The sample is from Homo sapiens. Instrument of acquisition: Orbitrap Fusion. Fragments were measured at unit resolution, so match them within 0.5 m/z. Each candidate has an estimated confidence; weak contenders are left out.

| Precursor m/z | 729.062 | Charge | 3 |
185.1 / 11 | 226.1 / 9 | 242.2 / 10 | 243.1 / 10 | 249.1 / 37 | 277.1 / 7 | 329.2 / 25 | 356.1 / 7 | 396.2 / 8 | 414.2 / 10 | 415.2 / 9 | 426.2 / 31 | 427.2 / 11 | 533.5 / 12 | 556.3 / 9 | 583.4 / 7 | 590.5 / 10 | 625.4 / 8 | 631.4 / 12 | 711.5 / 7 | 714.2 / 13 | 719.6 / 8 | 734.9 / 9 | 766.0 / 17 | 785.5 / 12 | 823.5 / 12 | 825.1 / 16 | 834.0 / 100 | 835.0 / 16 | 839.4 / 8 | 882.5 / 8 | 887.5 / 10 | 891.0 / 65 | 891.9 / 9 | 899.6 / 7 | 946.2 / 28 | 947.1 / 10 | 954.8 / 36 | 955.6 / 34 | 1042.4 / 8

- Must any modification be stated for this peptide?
  Yes - a heavy SILAC label on R11, a heavy SILAC label on R15 and a heavy SILAC label on K19.

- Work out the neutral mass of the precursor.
  With 1.00728 as the proton mass, (m/z − 1.00728) × 3 = 2184.164 Da.

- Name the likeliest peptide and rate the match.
  - YIQNPTSNSDR(+10.01)PVTR(+10.01)PLAK(+8.01) - 0.99

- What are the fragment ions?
  y2 226.1, y8 899.6, y9++ 533.5, y9+++ 356.1, y13++ 734.9, y15++ 834.0, y15+++ 556.3, y16++ 891.0, y17++ 954.8, b2 277.1, y11-H2O++ 625.4, y15-H2O++ 825.1, y17-H2O++ 946.2, a2 249.1, y14++ or y7-NH3 785.5